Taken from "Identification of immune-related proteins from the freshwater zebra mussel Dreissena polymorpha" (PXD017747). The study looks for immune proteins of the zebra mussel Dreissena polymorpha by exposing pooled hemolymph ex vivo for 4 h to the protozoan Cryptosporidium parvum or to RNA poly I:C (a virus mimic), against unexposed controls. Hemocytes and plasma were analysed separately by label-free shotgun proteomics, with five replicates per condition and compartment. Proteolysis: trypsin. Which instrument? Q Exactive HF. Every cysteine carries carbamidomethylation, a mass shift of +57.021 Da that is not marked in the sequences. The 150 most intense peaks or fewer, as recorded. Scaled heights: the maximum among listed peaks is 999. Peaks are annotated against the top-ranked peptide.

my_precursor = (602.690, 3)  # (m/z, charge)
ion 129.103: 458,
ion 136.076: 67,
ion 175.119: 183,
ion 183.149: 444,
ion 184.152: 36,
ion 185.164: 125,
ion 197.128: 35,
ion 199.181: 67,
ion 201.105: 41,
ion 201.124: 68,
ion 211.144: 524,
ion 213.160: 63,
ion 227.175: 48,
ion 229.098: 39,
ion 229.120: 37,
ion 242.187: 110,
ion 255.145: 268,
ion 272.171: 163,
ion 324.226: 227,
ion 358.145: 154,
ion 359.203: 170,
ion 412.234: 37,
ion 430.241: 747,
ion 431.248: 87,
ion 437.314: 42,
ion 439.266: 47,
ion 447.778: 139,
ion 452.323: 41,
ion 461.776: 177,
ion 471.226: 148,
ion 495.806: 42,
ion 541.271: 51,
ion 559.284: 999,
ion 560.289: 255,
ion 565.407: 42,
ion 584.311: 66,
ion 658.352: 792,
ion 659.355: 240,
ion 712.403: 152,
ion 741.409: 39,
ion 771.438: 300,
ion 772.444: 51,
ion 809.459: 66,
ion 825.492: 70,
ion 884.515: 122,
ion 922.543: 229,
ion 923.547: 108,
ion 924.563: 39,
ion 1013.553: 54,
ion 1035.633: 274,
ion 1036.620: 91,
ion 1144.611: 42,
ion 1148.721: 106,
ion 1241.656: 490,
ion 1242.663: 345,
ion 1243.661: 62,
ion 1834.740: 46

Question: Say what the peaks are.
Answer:
175.12 y1
272.17 y2
359.20 y3
430.24 y4
559.28 y5
658.35 y6
771.44 y7
884.52 y8
1013.55 y9
1144.61 y10
1241.66 y11
211.14 b2
324.23 b3
437.31 b4
565.41 b5
922.54 b8
461.78 b8^2+
1035.63 b9
1148.72 b10
255.15 y2-17
412.23 y4-18
541.27 y5-18
183.15 a2
185.16 int LV-28
199.18 int LL-28
201.12 int VE-28
213.16 int LV
227.18 int LL
229.12 int VE
242.19 int LK
358.15 int PME
452.32 int PLLK
471.23 int PMEL
584.31 int PMELL
184.15 a2 isotope
431.25 y4 isotope
560.29 y5 isotope
659.36 y6 isotope
772.44 y7 isotope
923.55 b8 isotope
1242.66 y11 isotope
1243.66 y11 2nd isotope

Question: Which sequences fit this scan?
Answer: IPLLKPMELLVEASPR
Conf.: very high, 99%
Other candidates: none close

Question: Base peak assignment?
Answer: It is y5 at m/z 559.284: the last 5 residues (EASPR), charge 1+.

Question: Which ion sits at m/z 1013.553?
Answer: Identity of m/z 1013.553: y9 - the last 9 residues (ELLVEASPR), charge 1+.